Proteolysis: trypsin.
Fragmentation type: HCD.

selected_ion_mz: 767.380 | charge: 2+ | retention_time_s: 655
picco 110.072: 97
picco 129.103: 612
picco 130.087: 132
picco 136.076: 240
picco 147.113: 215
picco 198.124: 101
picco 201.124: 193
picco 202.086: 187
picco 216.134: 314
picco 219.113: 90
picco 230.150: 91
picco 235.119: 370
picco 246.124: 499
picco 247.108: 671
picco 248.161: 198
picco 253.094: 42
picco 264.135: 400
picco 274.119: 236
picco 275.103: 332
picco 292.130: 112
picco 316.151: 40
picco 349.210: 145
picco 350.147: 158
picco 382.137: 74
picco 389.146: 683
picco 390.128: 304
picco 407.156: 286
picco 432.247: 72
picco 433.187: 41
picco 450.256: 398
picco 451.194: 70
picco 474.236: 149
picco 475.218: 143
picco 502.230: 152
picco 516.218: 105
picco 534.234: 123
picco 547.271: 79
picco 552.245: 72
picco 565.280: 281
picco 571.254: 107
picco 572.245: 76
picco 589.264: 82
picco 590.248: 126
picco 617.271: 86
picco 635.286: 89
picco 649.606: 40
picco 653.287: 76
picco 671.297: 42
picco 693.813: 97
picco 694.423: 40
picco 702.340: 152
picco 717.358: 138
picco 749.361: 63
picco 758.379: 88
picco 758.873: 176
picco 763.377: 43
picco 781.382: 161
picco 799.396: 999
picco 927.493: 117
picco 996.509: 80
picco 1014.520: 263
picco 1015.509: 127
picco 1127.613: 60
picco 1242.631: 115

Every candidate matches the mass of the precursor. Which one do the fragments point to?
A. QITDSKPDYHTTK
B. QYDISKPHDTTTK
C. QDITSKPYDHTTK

Answer: B, QYDISKPHDTTTK. Per candidate, the matched b and y ions number 3 for A, 13 for B and 3 for C.

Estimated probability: 0.99
Fragment assignments: 110.072 = imm. H; 129.103 = y1-H2O; 130.087 = y1-NH3; 136.076 = imm. Y; 147.113 = y1; 198.124 = internal-SK-H2O; 201.124 = internal-IS; 216.134 = internal-SK; 230.150 = y2-H2O; 235.119 = internal-PH; 248.161 = y2; 253.094 = internal-HD; 264.135 = a2; 274.119 = b2-H2O; 275.103 = b2-NH3; 292.130 = b2; 316.151 = internal-DIS; 349.210 = y3; 350.147 = internal-PHD; 389.146 = b3-H2O; 390.128 = b3-NH3; 407.156 = b3; 432.247 = y4-H2O; 450.256 = y4; 451.194 = internal-PHDT; 502.230 = b4-H2O; 547.271 = y5-H2O; 552.245 = internal-PHDTT; 565.280 = y5; 589.264 = b5-H2O; 590.248 = b5-NH3; 635.286 = b11-NH3^2; 653.287 = internal-PHDTTT; 702.340 = y6; 717.358 = b6-H2O; 758.379 = precursor-H2O^2; 758.873 = precursor-NH3^2; 781.382 = y7-H2O; 799.396 = y7; 927.493 = y8; 996.509 = y9-H2O; 1014.520 = y9; 1127.613 = y10; 1242.631 = y11